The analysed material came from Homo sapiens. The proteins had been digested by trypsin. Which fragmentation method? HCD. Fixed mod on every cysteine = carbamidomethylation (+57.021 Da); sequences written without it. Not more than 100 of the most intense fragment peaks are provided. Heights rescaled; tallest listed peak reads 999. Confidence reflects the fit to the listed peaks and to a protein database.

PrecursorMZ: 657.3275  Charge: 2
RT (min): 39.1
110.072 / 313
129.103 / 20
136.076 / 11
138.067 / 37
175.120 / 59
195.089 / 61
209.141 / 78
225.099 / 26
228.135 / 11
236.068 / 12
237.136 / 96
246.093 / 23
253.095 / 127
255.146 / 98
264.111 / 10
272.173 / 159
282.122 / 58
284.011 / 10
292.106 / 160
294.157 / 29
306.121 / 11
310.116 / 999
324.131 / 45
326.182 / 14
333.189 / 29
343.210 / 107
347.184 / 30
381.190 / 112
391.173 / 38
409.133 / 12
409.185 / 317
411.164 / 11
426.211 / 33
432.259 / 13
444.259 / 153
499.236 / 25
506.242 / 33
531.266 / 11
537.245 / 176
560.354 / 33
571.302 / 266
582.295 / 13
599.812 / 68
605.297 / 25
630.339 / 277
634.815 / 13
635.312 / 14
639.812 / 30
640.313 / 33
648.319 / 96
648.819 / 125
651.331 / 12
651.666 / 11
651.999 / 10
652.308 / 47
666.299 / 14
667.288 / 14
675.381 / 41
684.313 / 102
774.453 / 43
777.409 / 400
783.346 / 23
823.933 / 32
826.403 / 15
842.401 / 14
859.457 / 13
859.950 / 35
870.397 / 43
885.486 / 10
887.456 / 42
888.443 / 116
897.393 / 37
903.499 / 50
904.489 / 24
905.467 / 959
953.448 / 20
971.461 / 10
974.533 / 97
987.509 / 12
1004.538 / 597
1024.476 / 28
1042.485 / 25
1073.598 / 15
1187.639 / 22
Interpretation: DGHVQFWTAPR
Assignment confidence: 0.99
Precursor mass error: +7.0 ppm | Share of listed intensity explained: 84% | Backbone bonds with an ion: 10 of 10 | Protein: WD repeat and SOCS box-containing protein 2 (WSB2, Q9NYS7) | Taxon: Homo sapiens | Observed mass: 1312.640 Da | Order not shown by the fragments: none
Explained peaks:
imm(H) 110.072
y1 175.120
internal GH 195.089
internal HV-CO 209.141
internal VQ 228.135
internal HV 237.136
y2-NH3 255.146
y2 272.173
a3 282.122
b3-H2O 292.106
internal GHV 294.157
b3 310.116
y3-NH3 326.182
y3 343.210
a4 381.190
b4-H2O 391.173
b4 409.185
y4 444.259
internal FWTA 506.242
b5 537.245
y9^2+ 571.302
y10^2+ 599.812
y5 630.339
p-H2O^2+ 648.319
p-NH3^2+ 648.819
b6-H2O 666.299
b6-NH3 667.288
b6 684.313
y6 777.409
a7 842.401
b7 870.397
y7-H2O 887.456
y7-NH3 888.443
y7 905.467
y8-NH3 987.509
y8 1004.538
b9-H2O 1024.476
b9 1042.485